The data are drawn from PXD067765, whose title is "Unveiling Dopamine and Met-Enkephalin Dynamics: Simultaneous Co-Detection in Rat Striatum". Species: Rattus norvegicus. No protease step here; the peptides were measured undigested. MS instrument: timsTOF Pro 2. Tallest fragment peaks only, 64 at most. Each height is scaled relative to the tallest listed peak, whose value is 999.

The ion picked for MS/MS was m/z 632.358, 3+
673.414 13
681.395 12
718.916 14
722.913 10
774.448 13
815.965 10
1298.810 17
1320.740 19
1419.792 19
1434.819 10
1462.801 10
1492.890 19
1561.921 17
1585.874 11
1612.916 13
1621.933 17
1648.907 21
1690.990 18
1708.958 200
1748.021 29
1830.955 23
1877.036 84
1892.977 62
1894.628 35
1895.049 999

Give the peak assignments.
y11 (1298.810) | y13 +GH (1492.890) | y14 +E (1621.933) | y15 +S (1708.958) | b12 (1320.740) | b13 +V (1419.792) | b14^2 +K (774.448) | b15 +T (1648.907) | b16 +V (1748.021) | y15-18 (1690.990) | b15-18^2 (815.965) | parent (1895.049)

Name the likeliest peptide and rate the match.
SVSEGHLKRNIVVKTVE
Match confidence: confident, 99%
Could also be: none

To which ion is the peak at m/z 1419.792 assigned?
What appears at m/z 1419.792 is b13, namely the first 13 residues (SVSEGHLKRNIVV), charge 1+.